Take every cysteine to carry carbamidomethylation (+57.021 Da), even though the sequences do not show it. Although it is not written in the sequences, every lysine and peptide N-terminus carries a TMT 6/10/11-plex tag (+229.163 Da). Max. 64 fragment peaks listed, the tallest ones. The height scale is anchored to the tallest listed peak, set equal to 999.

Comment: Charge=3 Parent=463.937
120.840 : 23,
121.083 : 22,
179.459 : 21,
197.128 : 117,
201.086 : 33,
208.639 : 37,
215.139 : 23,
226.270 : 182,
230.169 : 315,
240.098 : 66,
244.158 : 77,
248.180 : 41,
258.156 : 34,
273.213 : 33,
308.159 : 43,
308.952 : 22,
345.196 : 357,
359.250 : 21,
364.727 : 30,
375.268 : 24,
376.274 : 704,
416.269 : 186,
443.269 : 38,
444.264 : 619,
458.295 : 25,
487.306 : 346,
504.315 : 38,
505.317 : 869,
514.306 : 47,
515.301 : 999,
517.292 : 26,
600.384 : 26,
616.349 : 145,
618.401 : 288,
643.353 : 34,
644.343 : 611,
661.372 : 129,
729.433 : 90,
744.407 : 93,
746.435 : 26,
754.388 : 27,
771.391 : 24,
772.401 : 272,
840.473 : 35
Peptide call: DVAEQLEK
P(correct): 99%
PTMs: only the fixed ones; Monoisotopic mass: 1388.7917 Da; Matched intensity: 85%; Bond coverage: 7 of 7; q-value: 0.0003; Source protein: Dolichol-phosphate mannosyltransferase subunit 1 (DPM1, O60762)
Fragment annotation:
m/z 201.086: internal AE
m/z 230.169: whole tag
m/z 244.158: y2-H2O^2+
m/z 345.196: b1
m/z 359.250: y1-NH3
m/z 364.727: y4-H2O^2+
m/z 376.274: y1
m/z 416.269: a2
m/z 444.264: b2
m/z 487.306: a3
m/z 505.317: y2
m/z 514.306: y7-H2O^2+
m/z 515.301: b3
m/z 600.384: y3-H2O
m/z 616.349: a4
m/z 618.401: y3
m/z 644.343: b4
m/z 729.433: y4-NH3
m/z 744.407: a5
m/z 754.388: b5-H2O
m/z 772.401: b5

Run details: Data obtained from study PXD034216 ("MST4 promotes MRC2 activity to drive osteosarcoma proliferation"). Biological source: Homo sapiens. The proteins had been digested by trypsin. Setup: Orbitrap Fusion, HCD.